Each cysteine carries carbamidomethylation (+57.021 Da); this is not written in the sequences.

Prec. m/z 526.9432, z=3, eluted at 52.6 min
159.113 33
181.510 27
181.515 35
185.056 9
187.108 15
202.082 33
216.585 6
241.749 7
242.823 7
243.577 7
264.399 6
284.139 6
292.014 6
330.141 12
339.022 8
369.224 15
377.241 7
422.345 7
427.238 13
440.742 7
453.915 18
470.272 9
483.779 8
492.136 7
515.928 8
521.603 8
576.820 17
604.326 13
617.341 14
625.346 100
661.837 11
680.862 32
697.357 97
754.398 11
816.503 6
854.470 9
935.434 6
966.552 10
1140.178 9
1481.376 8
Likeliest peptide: SNQPWLVHFTPPR, 0.99
Mods: none; Theoretical neutral mass: 1577.8103 Da; Precursor error: -1.6 ppm; Backbone bonds with an ion: 9 of 12; From protein: Nephrocystin-4 (CHLRE_12g531400v5, A0A2K3D4W1); Organism: Chlamydomonas reinhardtii; Residues the ladder does not order: S1-N2, P11-R13
Fragment ions:
369.224 → y3
470.272 → y4
617.341 → y5
754.398 → y6
427.238 → y7²⁺
966.552 → y8
483.779 → y8²⁺
576.820 → y9²⁺
625.346 → y10²⁺
202.082 → b2
330.141 → b3
680.862 → y11-NH3²⁺
185.056 → b2-NH3
284.139 → internal PW

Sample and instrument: Organism(s): Chlamydomonas reinhardtii. enzyme=trypsin. Instrument of acquisition: Orbitrap Eclipse.